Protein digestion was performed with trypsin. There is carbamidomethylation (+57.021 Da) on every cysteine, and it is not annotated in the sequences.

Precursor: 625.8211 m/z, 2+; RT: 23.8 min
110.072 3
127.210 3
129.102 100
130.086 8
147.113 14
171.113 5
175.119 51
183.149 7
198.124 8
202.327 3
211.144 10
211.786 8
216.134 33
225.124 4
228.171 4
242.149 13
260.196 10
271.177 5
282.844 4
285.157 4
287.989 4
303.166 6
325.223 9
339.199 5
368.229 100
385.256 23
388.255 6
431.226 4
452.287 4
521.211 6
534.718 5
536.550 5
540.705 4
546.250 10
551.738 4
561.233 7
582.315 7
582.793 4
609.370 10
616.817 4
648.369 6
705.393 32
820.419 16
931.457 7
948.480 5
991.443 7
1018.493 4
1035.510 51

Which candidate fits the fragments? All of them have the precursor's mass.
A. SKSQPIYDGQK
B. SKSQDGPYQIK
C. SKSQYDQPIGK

Answer: B
Matching b and y ions: 8 for A, 13 for B and 8 for C.

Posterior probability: 0.99
Peaks accounted for: 129.102 y1-H2O; 130.086 y1-NH3; 147.113 y1; 198.124 b2-H2O; 216.134 b2; 260.196 y2; 285.157 b3-H2O; 303.166 b3; 388.255 y3; 431.226 b4; 546.250 b5; 616.817 precursor-H2O++; 648.369 y5; 705.393 y6; 820.419 y7; 931.457 y8-NH3; 948.480 y8; 991.443 b9; 1018.493 y9-NH3; 1035.510 y9